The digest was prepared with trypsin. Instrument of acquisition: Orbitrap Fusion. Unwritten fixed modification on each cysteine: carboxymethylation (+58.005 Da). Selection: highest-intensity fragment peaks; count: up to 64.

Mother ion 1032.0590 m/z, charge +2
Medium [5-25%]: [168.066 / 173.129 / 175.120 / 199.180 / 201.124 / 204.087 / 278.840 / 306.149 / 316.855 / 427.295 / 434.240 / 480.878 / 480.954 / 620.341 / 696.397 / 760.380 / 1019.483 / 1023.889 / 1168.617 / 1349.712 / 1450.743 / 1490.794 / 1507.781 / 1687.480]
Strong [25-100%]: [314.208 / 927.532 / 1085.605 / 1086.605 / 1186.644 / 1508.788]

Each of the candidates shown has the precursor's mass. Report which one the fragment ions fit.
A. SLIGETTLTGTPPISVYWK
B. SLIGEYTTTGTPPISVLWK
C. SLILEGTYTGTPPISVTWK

Answer: C
Series b and y, matched ions: 2 for A, 2 for B and 10 for C.

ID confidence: very high, 99%
Fragment ions:
m/z 173.129: a2
m/z 201.124: b2
m/z 314.208: b3
m/z 427.295: b4
m/z 434.240: y3
m/z 620.341: y5
m/z 696.397: b7-H2O
m/z 927.532: y8
m/z 1085.605: y10
m/z 1086.605: y10 isotope
m/z 1186.644: y11
m/z 1349.712: y12
m/z 1507.781: y14
m/z 1508.788: y14 isotope